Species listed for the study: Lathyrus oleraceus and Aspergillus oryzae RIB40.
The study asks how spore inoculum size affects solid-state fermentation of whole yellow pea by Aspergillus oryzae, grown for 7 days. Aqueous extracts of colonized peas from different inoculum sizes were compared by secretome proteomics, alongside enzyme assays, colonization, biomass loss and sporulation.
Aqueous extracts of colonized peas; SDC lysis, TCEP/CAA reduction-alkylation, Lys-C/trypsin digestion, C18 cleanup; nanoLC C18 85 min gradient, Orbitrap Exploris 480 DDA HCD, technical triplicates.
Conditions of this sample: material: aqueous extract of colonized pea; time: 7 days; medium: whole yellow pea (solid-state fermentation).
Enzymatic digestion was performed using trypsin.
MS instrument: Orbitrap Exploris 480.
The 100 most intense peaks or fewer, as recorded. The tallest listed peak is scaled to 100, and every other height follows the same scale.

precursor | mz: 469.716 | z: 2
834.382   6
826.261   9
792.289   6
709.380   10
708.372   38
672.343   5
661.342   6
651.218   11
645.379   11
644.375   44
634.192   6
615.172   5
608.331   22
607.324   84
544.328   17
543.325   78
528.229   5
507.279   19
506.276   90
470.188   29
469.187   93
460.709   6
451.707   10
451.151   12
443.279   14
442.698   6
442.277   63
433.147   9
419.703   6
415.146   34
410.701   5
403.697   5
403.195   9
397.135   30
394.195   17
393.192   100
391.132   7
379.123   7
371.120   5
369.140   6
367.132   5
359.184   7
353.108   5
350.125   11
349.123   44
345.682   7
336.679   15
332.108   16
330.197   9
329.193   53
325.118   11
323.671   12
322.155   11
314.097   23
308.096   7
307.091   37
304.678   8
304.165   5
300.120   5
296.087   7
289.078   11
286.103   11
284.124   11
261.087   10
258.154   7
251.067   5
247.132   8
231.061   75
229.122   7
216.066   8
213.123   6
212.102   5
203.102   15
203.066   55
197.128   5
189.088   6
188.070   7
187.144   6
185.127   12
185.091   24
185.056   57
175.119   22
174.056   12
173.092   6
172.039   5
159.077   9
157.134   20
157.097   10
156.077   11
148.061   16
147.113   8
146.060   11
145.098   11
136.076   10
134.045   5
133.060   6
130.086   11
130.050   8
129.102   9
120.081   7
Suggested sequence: DDTTIAM[Oxidation]R (very high, 99%)
Formula: C36H63N11O16S | Matched intensity: 53% | Bonds covered: 6 of 7
What each peak is:
y1 175.119
y2 322.155
y3 393.192
y4 506.276
y5 607.324
y5^2 304.165
y6 708.372
b2 231.061
b3 332.108
y2-CH4SO 258.154
y3-CH4SO 329.193
y4-CH4SO 442.277
y5-CH4SO 543.325
y6-CH4SO 644.375
y6-H2O^2 345.682
y7-H2O^2 403.195
b3-H2O 314.097
b4-H2O 415.146
b5-H2O 528.229
a2 203.066
parent-H2O^2 460.709
y3-CH4SO isotope 330.197
y3 isotope 394.195
y7-H2O^2 isotope 403.697
y4-CH4SO isotope 443.279
y4 isotope 507.279
y5-CH4SO isotope 544.328
y5 isotope 608.331
y6-CH4SO isotope 645.379
y6 isotope 709.380